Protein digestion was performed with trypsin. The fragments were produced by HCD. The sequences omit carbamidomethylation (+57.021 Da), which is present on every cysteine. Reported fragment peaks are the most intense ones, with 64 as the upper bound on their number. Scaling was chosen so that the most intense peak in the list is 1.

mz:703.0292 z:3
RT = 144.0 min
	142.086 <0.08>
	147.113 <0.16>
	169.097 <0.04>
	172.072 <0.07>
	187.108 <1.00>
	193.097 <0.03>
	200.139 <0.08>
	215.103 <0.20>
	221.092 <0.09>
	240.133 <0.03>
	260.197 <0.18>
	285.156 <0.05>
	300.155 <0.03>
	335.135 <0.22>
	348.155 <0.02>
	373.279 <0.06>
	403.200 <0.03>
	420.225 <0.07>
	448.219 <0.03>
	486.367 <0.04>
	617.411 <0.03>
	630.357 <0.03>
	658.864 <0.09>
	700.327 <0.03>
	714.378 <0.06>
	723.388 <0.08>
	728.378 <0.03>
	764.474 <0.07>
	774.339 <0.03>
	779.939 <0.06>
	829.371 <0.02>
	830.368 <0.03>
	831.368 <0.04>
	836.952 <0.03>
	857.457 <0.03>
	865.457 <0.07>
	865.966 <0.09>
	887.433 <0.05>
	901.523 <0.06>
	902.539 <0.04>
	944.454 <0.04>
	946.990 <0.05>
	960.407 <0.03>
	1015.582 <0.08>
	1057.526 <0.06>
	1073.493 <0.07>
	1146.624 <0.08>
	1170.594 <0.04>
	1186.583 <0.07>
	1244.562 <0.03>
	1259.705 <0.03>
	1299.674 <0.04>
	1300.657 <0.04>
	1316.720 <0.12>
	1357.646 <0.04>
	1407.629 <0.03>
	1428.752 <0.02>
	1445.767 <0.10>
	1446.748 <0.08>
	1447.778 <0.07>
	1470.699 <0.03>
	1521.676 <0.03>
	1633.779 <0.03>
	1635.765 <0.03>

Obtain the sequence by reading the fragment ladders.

Precursor m/z 703.0292 at 3+ works out to 2106.066 Da neutral mass.

We read the y series from the C-terminus, starting from water plus a proton (19.018):
y1 147.113: +128.095 = K
y2 260.197: +113.084 = L/I
y3 373.279: +113.082 = L/I
y4 486.367: +113.088 = L/I
y5 617.411: +131.044 = M
y6 764.474: +147.063 = F
y7 901.523: +137.049 = H
y8 1015.582: +114.059 = N
y9 1146.624: +131.042 = M
y10 1259.705: +113.081 = L/I
y11 1316.720: +57.015 = G
y12 1445.767: +129.047 = E
Spacing between the final y ion and MH+: 661.31 = unidentified residues

That gives <gap 661.31>EGLMNHFMLLLK; these steps do not settle the rest. L stands for leucine or isoleucine, which have the same mass.

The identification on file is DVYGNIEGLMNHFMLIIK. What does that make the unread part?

661.31: DVYGNI, 661.307 by calculation
Its calculated mass is 2106.064 Da, and the precursor gives 2106.066.

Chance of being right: 99%
Ion assignments: 147.113: y1, 260.197: y2, 373.279: y3, 486.367: y4, 617.411: y5, 764.474: y6, 901.523: y7, 1015.582: y8, 1146.624: y9, 1259.705: y10, 630.357: y10(2+), 1316.720: y11, 658.864: y11(2+), 1445.767: y12, 723.388: y12(2+), 779.939: y13(2+), 836.952: y14(2+), 865.457: y15(2+), 946.990: y16(2+), 215.103: b2, 1428.752: y12-NH3, 714.378: y12-H2O(2+), 774.339: b7-NH3, 830.368: b8-H2O, 187.108: a2, 172.072: internal GN, 193.097: internal YG-CO, 221.092: internal YG, 285.156: internal GNI, 300.155: internal IEG, 335.135: internal YGN, 448.219: internal YGNI, 865.966: y15(2+)+i